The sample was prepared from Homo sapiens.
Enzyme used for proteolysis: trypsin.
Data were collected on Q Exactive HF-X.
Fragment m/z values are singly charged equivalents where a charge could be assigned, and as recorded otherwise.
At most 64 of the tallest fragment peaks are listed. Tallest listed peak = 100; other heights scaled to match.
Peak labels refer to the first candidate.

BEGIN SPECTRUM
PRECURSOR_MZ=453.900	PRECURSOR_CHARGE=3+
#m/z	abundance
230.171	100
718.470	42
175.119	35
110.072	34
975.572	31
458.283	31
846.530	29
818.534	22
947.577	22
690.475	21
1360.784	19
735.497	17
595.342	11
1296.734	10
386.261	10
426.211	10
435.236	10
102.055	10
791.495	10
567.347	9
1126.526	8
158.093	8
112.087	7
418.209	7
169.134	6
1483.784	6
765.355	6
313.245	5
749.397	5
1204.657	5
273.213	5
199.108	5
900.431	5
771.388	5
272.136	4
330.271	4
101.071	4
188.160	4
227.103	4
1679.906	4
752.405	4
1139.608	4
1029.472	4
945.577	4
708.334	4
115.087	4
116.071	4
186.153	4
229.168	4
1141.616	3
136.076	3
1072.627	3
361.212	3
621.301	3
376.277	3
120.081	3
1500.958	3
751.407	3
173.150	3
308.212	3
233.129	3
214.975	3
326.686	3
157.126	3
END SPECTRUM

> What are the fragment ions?
imm. E 102.055
imm. H 110.072
imm. R-17 112.087
imm. Y 136.076
y(1)-17 158.093
y(1) 175.119
tag ion 230.171
b(4)^2 326.686
y(3)-17 418.209
y(3) 435.236
b(2) 458.283
a(3) 567.347
b(3) 595.342
y(5) 621.301
y(6) 708.334
y(7) 765.355

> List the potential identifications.
[+229.1629]-LDHGSGEPYR - confident, 99%

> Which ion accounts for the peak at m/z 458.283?
That's b(2) at m/z 458.283, in other words the first 2 residues (LD), charge 1+.